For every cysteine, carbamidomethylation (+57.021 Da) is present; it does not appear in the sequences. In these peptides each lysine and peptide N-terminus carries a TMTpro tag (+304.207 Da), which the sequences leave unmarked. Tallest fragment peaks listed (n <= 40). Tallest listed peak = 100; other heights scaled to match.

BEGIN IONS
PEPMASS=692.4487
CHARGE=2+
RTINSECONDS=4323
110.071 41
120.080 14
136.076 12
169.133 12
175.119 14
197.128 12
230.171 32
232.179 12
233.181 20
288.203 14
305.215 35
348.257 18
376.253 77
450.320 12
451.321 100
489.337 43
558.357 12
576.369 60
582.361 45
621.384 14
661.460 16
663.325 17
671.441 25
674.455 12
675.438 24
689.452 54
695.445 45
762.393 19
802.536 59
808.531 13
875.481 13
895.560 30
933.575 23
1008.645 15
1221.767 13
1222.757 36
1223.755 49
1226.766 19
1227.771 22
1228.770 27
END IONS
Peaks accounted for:
- 120.080: imm. F
- 305.215: cleaved tag
- 348.257: a1+
- 376.253: b1+
- 451.321: y1+
- 489.337: b2+
- 558.357: b3-H2O+
- 576.369: b3+
- 661.460: y3+
- 808.531: y4+
- 895.560: y5+
- 933.575: b6+
- 1008.645: y6+
Proposed peptide: AISFIPK (0.55); alternatively IASFIPK (0.15)
These differ by one swap of neighbours.

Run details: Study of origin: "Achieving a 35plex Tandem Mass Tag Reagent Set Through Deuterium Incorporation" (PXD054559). Sample origin: Homo sapiens. Conditions of this sample: material: cells. The digesting enzyme was trypsin. Peptide fragmentation: HCD.